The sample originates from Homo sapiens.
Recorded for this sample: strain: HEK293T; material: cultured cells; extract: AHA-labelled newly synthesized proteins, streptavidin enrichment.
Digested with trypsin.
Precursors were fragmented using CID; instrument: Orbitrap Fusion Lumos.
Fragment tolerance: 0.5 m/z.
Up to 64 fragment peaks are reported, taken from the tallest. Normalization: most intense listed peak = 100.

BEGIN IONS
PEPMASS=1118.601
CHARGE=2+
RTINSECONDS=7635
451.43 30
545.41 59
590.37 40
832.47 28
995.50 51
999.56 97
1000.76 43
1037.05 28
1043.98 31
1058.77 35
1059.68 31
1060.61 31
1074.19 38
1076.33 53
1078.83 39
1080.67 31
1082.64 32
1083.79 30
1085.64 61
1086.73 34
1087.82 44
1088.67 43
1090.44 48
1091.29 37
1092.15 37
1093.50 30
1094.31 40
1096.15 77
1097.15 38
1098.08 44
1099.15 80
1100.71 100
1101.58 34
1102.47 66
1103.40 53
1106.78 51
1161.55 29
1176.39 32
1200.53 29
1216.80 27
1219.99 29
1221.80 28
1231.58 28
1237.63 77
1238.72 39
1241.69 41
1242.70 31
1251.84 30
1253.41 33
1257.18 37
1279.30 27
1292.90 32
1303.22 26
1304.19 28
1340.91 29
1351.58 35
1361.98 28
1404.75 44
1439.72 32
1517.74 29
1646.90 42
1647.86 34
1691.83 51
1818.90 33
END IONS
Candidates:
* [+304.2071]-IGDELYLEPLEDGLSLR, 99%
Modifications: a TMTpro tag on the N-terminus; Explained intensity: 30%; Backbone bonds with an ion: 7 of 16; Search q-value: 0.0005; Species: Homo sapiens; Precursor neutral mass: 2235.187 Da; Order not fixed by the main ion series: G2-D3, L7-E8, P9-D12, G13-R17
Annotated peaks:
- y5, 545.41
- b3, 590.37
- b5, 832.47
- b6, 995.50
- y9, 999.56
- y9 isotope, 1000.76
- a7, 1080.67
- b8, 1237.63
- b8 isotope, 1238.72
- y11, 1241.69
- y11 isotope, 1242.70
- y12, 1404.75
- y13, 1517.74
- y14, 1646.90
- y14 isotope, 1647.86
- b12, 1691.83
- y16, 1818.90